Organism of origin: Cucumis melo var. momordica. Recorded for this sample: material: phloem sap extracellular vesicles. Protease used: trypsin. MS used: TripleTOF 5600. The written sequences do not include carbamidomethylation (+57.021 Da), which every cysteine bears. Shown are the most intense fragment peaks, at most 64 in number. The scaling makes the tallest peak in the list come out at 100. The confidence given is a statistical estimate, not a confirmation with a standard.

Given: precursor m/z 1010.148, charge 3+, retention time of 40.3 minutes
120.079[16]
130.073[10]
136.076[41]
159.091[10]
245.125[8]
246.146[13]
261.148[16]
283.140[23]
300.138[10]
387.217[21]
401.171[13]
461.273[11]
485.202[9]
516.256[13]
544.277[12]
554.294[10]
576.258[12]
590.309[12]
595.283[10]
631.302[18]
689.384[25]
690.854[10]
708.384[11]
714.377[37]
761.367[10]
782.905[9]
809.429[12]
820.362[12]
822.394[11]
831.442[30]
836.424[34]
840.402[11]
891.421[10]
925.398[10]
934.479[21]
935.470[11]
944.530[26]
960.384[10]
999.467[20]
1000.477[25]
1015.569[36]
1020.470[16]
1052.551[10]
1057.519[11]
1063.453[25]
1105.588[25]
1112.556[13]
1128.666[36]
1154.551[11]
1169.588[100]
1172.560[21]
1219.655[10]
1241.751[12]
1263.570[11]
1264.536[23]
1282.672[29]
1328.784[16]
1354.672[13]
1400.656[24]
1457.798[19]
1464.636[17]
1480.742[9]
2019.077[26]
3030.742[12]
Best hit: LSPFADLM(ox)EAGDSNPNALGLYM(ox)VESLNK (confidence 0.90)
Mods: oxidation on M8 and oxidation on M22 | Calculated mass: 3027.4205 Da | Share of listed intensity explained: 40% | Cleavages seen: 13 of 27 | From protein: 12-oxophytodienoate reductase 2-like (E6C27_scaffold485G00730, A0A5A7VPK0) | Measured neutral mass: 3027.422 Da | Order not fixed by the main ion series: L1-D6, L7-M8, A10-D12, S13-N14, P15-A17, S25-K28
Marked peaks:
120.079[16] Imm-F
130.073[10] ?
136.076[41] Imm-Y
159.091[10] ?
245.125[8] ?
246.146[13] ?
261.148[16] ?
283.140[23] int(PNA)
300.138[10] ?
387.217[21] ?
401.171[13] ?
461.273[11] y4
485.202[9] ?
516.256[13] ?
544.277[12] int(PFADL)
554.294[10] ?
576.258[12] ?
590.309[12] y5
595.283[10] ?
631.302[18] b6
689.384[25] y6
690.854[10] ?
708.384[11] ?
714.377[37] ?
761.367[10] ?
782.905[9] y14++
809.429[12] ?
820.362[12] ?
822.394[11] ?
831.442[30] ?
836.424[34] y7
840.402[11] ?
891.421[10] b8
925.398[10] ?
934.479[21] ?
935.470[11] ?
944.530[26] ?
960.384[10] ?
999.467[20] y8
1000.477[25] y8 isotope
1015.569[36] ?
1020.470[16] b9
1052.551[10] ?
1057.519[11] ?
1063.453[25] ?
1105.588[25] y10-CH4SO
1112.556[13] y9
1128.666[36] ?
1154.551[11] ?
1169.588[100] y10
1172.560[21] ?
1219.655[10] ?
1241.751[12] ?
1263.570[11] b12
1264.536[23] ?
1282.672[29] y11
1328.784[16] ?
1354.672[13] ?
1400.656[24] ?
1457.798[19] ?
1464.636[17] b14
1480.742[9] ?
2019.077[26] ?
3030.742[12] ?